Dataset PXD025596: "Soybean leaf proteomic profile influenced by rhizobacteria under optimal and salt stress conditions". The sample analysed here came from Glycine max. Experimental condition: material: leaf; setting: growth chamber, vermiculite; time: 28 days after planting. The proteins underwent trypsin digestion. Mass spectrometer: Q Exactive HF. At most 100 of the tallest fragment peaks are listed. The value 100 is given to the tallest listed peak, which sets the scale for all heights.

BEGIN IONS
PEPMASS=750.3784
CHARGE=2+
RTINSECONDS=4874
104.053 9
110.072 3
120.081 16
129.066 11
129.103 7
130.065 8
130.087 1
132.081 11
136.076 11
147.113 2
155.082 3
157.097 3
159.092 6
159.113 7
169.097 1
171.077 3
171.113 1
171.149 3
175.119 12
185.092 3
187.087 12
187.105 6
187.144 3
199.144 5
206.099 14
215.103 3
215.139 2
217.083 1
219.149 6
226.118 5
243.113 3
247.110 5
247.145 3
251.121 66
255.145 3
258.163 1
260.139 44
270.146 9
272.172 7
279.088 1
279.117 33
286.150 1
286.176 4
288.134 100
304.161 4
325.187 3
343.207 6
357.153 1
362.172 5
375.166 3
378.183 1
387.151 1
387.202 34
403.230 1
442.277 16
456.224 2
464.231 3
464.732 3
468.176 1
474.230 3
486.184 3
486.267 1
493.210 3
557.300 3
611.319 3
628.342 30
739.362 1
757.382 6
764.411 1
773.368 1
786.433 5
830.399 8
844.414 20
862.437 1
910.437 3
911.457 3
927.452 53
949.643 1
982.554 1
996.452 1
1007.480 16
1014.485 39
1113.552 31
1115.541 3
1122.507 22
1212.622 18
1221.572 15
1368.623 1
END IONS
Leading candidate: TWVVSPGSEDVAPR (high, 99%)
Modified residues: none | Calculated mass: 1498.7416 Da | Bonds covered: 10 of 13 | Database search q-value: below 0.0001 | Precursor neutral mass: 1498.742 Da | Order taken from the database: T1-W2, G7-E9
Peaks accounted for: b2 at 288.134 | y9 at 927.452 | a2 at 260.139 | y10 at 1014.485 | b3 at 387.202 | y11 at 1113.552 | y12 at 1212.622 | y4 at 442.277 | y1 at 175.119 | y8 at 830.399 | y2 at 272.172 | y3 at 343.207 | immonium W at 159.092 | VV internal at 199.144 | VVS internal at 286.176 | VV-CO internal at 171.149 | y5 at 557.300 | DV internal at 215.103 | y2-NH3 at 255.145 | PGSED internal at 486.184 | SP-CO internal at 157.097 | PG internal at 155.082 | SP internal at 185.092 | y9++ isotope at 464.732 | y9++ at 464.231 | b4 at 486.267 | y7-H2O++ at 378.183 | SE internal at 217.083 | AP internal at 169.097 | VA internal at 171.113